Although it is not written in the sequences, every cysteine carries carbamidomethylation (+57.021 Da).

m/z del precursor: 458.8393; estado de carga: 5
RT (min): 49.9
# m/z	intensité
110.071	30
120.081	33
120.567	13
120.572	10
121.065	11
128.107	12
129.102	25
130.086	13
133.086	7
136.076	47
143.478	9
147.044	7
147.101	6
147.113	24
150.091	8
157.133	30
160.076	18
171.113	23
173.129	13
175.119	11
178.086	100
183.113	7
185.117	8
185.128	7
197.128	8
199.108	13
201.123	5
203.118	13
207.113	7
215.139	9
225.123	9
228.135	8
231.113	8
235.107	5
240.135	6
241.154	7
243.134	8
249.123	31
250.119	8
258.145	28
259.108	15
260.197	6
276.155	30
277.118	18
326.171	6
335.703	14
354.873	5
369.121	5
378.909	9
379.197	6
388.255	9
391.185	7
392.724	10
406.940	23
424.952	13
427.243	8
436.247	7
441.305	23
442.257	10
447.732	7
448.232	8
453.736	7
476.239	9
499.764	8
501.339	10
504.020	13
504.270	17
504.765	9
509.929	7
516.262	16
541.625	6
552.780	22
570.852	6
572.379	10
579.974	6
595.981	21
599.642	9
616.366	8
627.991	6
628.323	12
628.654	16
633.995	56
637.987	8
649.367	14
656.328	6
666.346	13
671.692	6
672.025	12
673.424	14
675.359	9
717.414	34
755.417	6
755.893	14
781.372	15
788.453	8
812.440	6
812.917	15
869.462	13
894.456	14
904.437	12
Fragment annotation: 147.113: y1 | 276.155: y2 | 391.185: y3 | 666.346: y5 | 781.372: y6 | 894.456: y7 | 447.732: y7(2+) | 516.262: y8(2+) | 541.625: y13(3+) | 595.981: y14(3+) | 671.692: y16(3+) | 812.917: b13(2+) | 633.995: b15(3+) | 129.102: y1-H2O | 130.086: y1-NH3 | 258.145: y2-H2O | 250.119: a2 | 448.232: internal-YQR | 110.071: imm. H | 120.081: imm. F | 136.076: imm. Y | 672.025: y16(3+) M+1
Best match: [Carbamyl]-YALNYQRPPLHIDKFDEK, possible, 40%
Observed mass: 2289.160 Da

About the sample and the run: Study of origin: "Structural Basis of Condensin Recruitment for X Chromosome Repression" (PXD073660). organism=Caenorhabditis elegans. Recorded for this sample: treatment: BS3 cross-linking; dose: 0.5 mM BS3; extract: in-gel trypsin digest of cross-linked bands. The sample was digested using trypsin. The instrument in this experiment was Orbitrap Ascend.